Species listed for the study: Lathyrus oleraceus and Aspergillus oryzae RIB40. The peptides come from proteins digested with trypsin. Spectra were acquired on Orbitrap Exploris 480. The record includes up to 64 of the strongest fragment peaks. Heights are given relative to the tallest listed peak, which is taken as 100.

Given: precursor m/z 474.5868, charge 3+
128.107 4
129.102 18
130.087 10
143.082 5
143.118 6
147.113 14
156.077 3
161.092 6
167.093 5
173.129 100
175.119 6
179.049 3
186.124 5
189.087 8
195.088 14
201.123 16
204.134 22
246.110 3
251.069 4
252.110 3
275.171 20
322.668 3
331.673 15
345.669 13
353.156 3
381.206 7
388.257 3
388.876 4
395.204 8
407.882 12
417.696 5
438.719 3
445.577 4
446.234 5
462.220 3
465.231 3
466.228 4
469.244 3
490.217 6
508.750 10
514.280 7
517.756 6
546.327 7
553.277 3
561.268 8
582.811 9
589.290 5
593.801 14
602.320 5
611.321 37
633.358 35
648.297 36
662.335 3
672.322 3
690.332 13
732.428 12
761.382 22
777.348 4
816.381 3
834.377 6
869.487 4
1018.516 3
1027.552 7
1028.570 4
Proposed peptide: SIGHGTHVSGTIAGK
Confidence: 99%
Cleavages seen: 12 of 14; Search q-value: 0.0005; Protein: Alkaline protease 1 (alp1, P12547); Residues: 190-204; Termini: one end was not made by the enzyme; Order not shown by the fragments: G5-T6, G10-T11
Interpreted peaks: y1 +K 147.113, y2 +G 204.134, y3 +A 275.171, y4 +I 388.257, y6 +GT 546.327, y7 +S 633.358, y8 +V 732.428, y9 +H 869.487, y11 +GT 1027.552, y11^2 514.280, y12^2 +H 582.811, y12^3 388.876, y13^2 +G 611.321, y13^3 407.882, y14^3 +I 445.577, b2 +SI 201.123, b4 +GH 395.204, b6 +GT 553.277, b7 +H 690.332, b7^2 345.669, b9^2 +VS 438.719, b11^2 +GT 517.756, y1-H2O 129.102, y1-NH3 130.087, y2-H2O 186.124, y13-H2O^2 602.320, b7-H2O 672.322, b11-H2O^2 508.750, a2 173.129, a7 662.335, internal GH-CO 167.093, internal GH 195.088, internal SGT 246.110, internal GHG 252.110, internal GHGT 353.156